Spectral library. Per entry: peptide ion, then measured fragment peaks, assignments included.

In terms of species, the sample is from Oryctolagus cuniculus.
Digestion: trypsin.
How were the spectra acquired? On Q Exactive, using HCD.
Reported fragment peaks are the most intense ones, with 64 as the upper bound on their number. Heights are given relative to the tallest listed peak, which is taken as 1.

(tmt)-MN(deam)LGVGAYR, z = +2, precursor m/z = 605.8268
101.993|0.114
110.072|0.332
112.087|0.207 (Imm-R-NH3)
124.312|0.112
136.075|0.795 (Imm-Y)
140.324|0.114
158.092|0.477 (y1-NH3)
162.281|0.123
175.119|1.000 (y1)
177.701|0.110
206.092|0.209
224.856|0.130
230.170|0.841 (tag ion)
235.107|0.151 (internal AY)
256.480|0.129
321.155|0.554 (y2-NH3)
350.362|0.127
449.214|0.146 (y4-NH3)
469.486|0.129
476.236|0.544 (b2)
516.917|0.170
622.328|0.207 (y6)
634.930|0.140
646.342|0.604 (b4)
649.891|0.157
667.197|0.146
717.413|0.233 (a5)
735.414|0.924 (y7)
745.405|0.189 (b5)
802.430|0.465 (b6)
850.439|0.169 (y8)
873.464|0.246 (b7)
1052.517|0.275
1053.518|0.658
1074.436|0.139
Conf.: high

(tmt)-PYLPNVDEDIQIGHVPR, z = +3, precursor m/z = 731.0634
101.071|0.073 (Imm-Q)
102.055|0.055 (Imm-E)
110.071|0.269 (Imm-H)
115.087|0.030
158.092|0.035 (y1-NH3)
167.081|0.046
167.092|0.050 (internal GH-CO)
175.119|0.185 (y1)
184.108|0.039 (internal PN-CO)
195.087|0.145 (internal GH)
201.123|0.061 (internal DI-CO)
209.139|0.032 (internal HV-CO)
212.103|0.320 (internal PN)
215.102|0.047 (internal VD)
217.082|0.063 (internal DE-CO)
229.118|0.023 (internal DI)
230.170|0.185 (tag ion)
237.134|0.037 (internal HV)
242.149|0.052 (internal IQ)
245.076|0.089 (internal DE)
254.653|0.071 (y4(2+))
255.144|0.099 (y2-NH3)
266.149|0.082
272.171|0.463 (y2)
283.163|0.028 (y5(2+))
294.156|0.111 (internal GHV)
308.171|0.104 (internal IGH)
311.171|0.047 (internal PNV)
350.715|0.030
354.213|0.029 (y3-NH3)
360.104|0.064 (internal DED)
371.239|0.111 (y3)
394.729|0.035
395.223|0.035 (y7-NH3(2+))
407.240|0.065 (internal IGHV)
409.170|0.068
419.203|0.047
426.197|0.109 (internal PNVD)
436.229|0.032 (internal QIGH)
462.291|0.152 (a2)
489.282|0.024
490.285|0.542 (b2)
508.300|0.072 (y4)
518.271|0.029
535.297|0.028
565.320|0.360 (y5)
575.375|0.222 (a3)
603.370|1.000 (b3)
670.266|0.059 (internal PNVDED)
678.404|0.275 (y6)
786.471|0.057 (a5)
789.436|0.068 (y7-NH3)
806.462|0.243 (y7)
814.465|0.362 (b5)
885.536|0.036 (a6)
913.529|0.059 (b6)
919.547|0.137 (y8)
1028.555|0.060 (b7)
1034.576|0.094 (y9)
1145.599|0.024 (y10-H2O)
1163.613|0.058 (y10)
1272.628|0.140 (b9)
1278.643|0.077 (y11)
1377.704|0.029 (y12)
Conf.: high

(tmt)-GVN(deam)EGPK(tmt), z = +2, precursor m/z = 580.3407
101.101|0.025
104.820|0.021
110.072|0.020
110.826|0.020
111.390|0.026
111.394|0.045
111.728|0.027
121.136|0.027
121.216|0.024
121.981|0.022
148.014|0.020
155.429|0.022
158.130|0.036
158.136|0.036
173.150|0.036
175.156|0.045
176.160|0.107
186.153|0.024
188.159|0.163
230.170|1.000 (tag ion)
241.888|0.020
259.197|0.066 (a1)
287.191|0.281 (b1)
298.175|0.033
316.201|0.036
322.682|0.033
334.702|0.021
358.265|0.216 (a2)
372.224|0.042
373.225|0.055
376.277|0.100 (y1)
386.260|0.191 (b2)
394.941|0.024
403.286|0.050
429.302|0.068
441.318|0.028
463.749|0.021
473.328|0.283 (y2)
501.083|0.021
501.287|0.783 (b3)
530.349|0.424 (y3)
532.128|0.024
571.336|0.056 (p-H2O(2+))
602.334|0.102 (a4)
630.329|0.329 (b4)
636.143|0.026
641.381|0.110 (y4-H2O)
659.393|0.274 (y4)
687.350|0.182 (b5)
715.393|0.051
774.422|0.129 (y5)
802.412|0.103
845.418|0.038
873.487|0.069 (y6)
930.513|0.144
972.520|0.031
984.528|0.076
987.537|0.039
1001.545|0.406
1002.546|0.863
1005.552|0.201
1126.588|0.024
Conf.: high

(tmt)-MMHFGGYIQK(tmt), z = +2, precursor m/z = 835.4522
106.661|0.147
110.001|0.137
110.071|0.374 (Imm-H)
119.664|0.167
147.242|0.131
152.302|0.125
167.513|0.143
175.897|0.131
188.159|0.168
199.696|0.145
200.603|0.124
230.170|1.000 (tag ion)
244.801|0.132
245.781|0.152
285.464|0.145
333.216|0.309 (a1)
361.211|0.684 (b1)
376.275|0.358 (y1)
492.249|0.482 (b2)
504.334|0.293 (y2)
629.312|0.242 (b3)
776.377|0.239 (b4)
783.258|0.146
894.525|0.291 (y6)
899.852|0.162
1041.587|0.305 (y7)
1048.071|0.160
1053.290|0.154
1084.269|0.165
1178.648|0.199 (y8)
1327.105|0.175
1492.067|0.210
1512.759|0.355
Conf.: high